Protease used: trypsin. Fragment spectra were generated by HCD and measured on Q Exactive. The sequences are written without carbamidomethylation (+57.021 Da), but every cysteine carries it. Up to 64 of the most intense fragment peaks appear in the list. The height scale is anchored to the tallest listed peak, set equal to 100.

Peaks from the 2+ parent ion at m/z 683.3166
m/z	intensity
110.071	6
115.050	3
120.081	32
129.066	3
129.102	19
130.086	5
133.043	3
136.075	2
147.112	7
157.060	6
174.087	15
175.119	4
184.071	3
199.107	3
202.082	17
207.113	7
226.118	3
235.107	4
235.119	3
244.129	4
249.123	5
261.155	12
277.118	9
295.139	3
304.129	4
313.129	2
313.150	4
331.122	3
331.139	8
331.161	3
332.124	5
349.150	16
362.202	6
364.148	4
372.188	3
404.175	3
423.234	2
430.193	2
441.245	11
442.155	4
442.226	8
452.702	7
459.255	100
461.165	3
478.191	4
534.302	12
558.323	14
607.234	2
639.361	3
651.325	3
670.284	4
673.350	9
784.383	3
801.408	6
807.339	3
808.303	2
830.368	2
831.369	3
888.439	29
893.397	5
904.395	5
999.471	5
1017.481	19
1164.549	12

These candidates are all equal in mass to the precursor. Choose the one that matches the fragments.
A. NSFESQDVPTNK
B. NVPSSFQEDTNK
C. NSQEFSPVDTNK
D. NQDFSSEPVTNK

The answer is A, NSFESQDVPTNK.

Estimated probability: 99%
Fragment assignments:
y1: 147.112
y2: 261.155
y3: 362.202
y4: 459.255
y5: 558.323
y6: 673.350
y7: 801.408
y8: 888.439
y9: 1017.481
y10: 1164.549
b2: 202.082
b3: 349.150
b4: 478.191
b7: 808.303
y1-18: 129.102
y1-17: 130.086
y2-17: 244.129
y4-18: 441.245
y4-17: 442.226
y7-17: 784.383
y9-18: 999.471
b2-18: 184.071
b3-18: 331.139
b3-17: 332.124
b4-17: 461.165
a2: 174.087
internal PT: 199.107
internal SF-28: 207.113
internal SF: 235.107
internal FE-28: 249.123
internal FE: 277.118
internal PTN-18: 295.139
internal PTN: 313.150
internal SQD: 331.122
internal SFE: 364.148
internal SQDV: 430.193
imm(F): 120.081